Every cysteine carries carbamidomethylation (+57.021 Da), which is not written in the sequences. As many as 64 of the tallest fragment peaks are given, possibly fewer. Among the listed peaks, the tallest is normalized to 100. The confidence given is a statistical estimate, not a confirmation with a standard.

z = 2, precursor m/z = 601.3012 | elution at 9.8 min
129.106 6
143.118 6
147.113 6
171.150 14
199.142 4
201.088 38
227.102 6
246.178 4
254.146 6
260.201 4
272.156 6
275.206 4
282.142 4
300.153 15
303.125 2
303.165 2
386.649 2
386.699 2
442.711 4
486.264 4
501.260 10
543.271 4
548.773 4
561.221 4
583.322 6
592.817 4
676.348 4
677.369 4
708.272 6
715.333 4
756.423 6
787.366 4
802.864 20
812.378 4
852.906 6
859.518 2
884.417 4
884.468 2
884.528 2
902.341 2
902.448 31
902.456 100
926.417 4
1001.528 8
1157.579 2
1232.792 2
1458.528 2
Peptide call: EAVPEATEEVK
Confidence in the match: 0.99
Modified residues: none | Elemental formula: C51H84N12O21 | Monoisotopic mass: 1200.5874 Da | Cleavages seen: 6 of 10 | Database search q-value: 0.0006 | Measured neutral mass: 1200.588 Da
Matched peaks:
129.106 6 unassigned
143.118 6 unassigned
147.113 6 y1
171.150 14 unassigned
199.142 4 unassigned
201.088 38 b2
227.102 6 unassigned
246.178 4 y2
254.146 6 unassigned
260.201 4 unassigned
272.156 6 a3
275.206 4 unassigned
282.142 4 b3-H2O
300.153 15 b3
303.125 2 unassigned
303.165 2 y5^2+
386.649 2 unassigned
386.699 2 unassigned
442.711 4 unassigned
486.264 4 y4-H2O
501.260 10 y9^2+
543.271 4 unassigned
548.773 4 unassigned
561.221 4 unassigned
583.322 6 unassigned
592.817 4 unassigned
676.348 4 y6
677.369 4 unassigned
708.272 6 unassigned
715.333 4 unassigned
756.423 6 unassigned
787.366 4 unassigned
802.864 20 unassigned
812.378 4 unassigned
852.906 6 unassigned
859.518 2 unassigned
884.417 4 unassigned
884.468 2 unassigned
884.528 2 unassigned
902.341 2 unassigned
902.448 31 y8
902.456 100 unassigned
926.417 4 unassigned
1001.528 8 y9
1157.579 2 unassigned
1232.792 2 unassigned
1458.528 2 unassigned

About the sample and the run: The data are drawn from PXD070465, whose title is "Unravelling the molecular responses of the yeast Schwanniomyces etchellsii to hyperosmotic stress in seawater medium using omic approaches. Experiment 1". Sample details: organism: Schwanniomyces etchellsii; strain: CECT 11406; material: yeast cells. Digestion protease: trypsin. These spectra were measured on TripleTOF 6600+.